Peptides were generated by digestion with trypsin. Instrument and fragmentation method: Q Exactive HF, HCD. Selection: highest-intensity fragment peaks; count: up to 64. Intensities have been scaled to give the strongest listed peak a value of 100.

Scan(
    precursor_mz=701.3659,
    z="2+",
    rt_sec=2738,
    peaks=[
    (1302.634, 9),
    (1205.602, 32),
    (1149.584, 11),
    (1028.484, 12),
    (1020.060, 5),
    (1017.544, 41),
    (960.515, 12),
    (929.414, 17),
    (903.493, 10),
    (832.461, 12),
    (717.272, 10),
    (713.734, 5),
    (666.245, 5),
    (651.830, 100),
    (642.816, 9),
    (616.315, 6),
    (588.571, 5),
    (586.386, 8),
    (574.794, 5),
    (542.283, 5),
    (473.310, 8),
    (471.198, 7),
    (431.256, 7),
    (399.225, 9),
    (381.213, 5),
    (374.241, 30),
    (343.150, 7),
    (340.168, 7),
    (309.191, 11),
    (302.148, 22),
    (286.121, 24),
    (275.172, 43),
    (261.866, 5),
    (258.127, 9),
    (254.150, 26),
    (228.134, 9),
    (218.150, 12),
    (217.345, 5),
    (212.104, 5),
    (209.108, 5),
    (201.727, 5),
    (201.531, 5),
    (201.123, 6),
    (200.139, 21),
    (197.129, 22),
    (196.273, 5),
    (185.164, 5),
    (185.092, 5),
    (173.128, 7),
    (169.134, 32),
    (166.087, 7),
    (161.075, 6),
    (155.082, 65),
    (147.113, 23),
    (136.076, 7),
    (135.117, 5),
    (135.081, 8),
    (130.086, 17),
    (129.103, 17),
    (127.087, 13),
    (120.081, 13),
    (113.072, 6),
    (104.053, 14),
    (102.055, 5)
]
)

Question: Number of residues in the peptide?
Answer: Residues: 15.

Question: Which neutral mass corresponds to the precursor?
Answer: In daltons, 1400.717, from (m/z − 1.00728) × 2.

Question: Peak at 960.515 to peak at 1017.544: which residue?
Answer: The distance between the peaks is 57.029, which fits the residue mass of glycine (G), 57.021.

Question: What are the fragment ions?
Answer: 147.113 is y1 +K | 218.150 is y2 +A | 275.172 is y3 +G | 374.241 is y4 +V | 473.310 is y5 +V | 586.386 is y6 +L | 832.461 is y8 +MD | 903.493 is y9 +A | 960.515 is y10 +G | 1017.544 is y11 +G | 574.794 is y12^2+ +M | 1205.602 is y13 +G | 651.830 is y14^2+ +P | 197.129 is b2 +VP | 254.150 is b3 +G | 929.414 is b10 | 1028.484 is b11 +V | 129.103 is y1-H2O | 130.086 is y1-NH3 | 200.139 is y2-H2O | 201.123 is y2-NH3 | 642.816 is y14-H2O^2+ | 169.134 is a2 | 127.087 is PG-CO internal | 155.082 is PG internal | 228.134 is VGA internal | 286.121 is PGM internal | 104.053 is imm(M)

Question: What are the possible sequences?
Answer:
1) VPGMGGAMDLVVGAK: 99%